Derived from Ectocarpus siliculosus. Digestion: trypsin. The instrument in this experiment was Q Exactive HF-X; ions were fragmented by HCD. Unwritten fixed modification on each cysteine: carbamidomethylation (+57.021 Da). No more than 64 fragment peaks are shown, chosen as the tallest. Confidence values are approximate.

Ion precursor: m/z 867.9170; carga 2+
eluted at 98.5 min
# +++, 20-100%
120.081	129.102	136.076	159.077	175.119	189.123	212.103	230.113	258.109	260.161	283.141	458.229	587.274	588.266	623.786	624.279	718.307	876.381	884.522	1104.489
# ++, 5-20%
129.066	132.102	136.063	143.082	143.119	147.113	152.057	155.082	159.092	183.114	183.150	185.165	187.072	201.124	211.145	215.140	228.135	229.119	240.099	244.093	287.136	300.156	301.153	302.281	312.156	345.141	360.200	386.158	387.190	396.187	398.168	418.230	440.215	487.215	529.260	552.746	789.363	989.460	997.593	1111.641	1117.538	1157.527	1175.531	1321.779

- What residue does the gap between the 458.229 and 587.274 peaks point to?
  The gap comes to 129.045. The residue that fits is glutamate (E), residue mass 129.043.

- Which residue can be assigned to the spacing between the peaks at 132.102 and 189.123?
  With a residue mass of 57.021, glycine (G) matches the gap of 57.021.

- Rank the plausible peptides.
  1. LSEQEMSALDAAASAAGL, probability 0.99

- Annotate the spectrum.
  212.103	int AAS-H2O
189.123	y2
718.307	b6
230.113	int AAS
258.109	int DAA
260.161	y3
1104.489	b10
458.229	b4
587.274	b5
876.381	b8
1175.531	b11
132.102	y1
387.190	int SALD
345.141	int SEQ
287.136	int SAAG
201.124	b2
989.460	b9
301.153	int AAAS
183.114	b2-H2O
440.215	b4-H2O
418.230	y5
312.156	b3-H2O
300.156	int ALD
1157.527	b11-H2O

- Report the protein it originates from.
  Aldo/keto reductase family protein (Esi_0182_0018, D8LGX8), residues 337 to 354.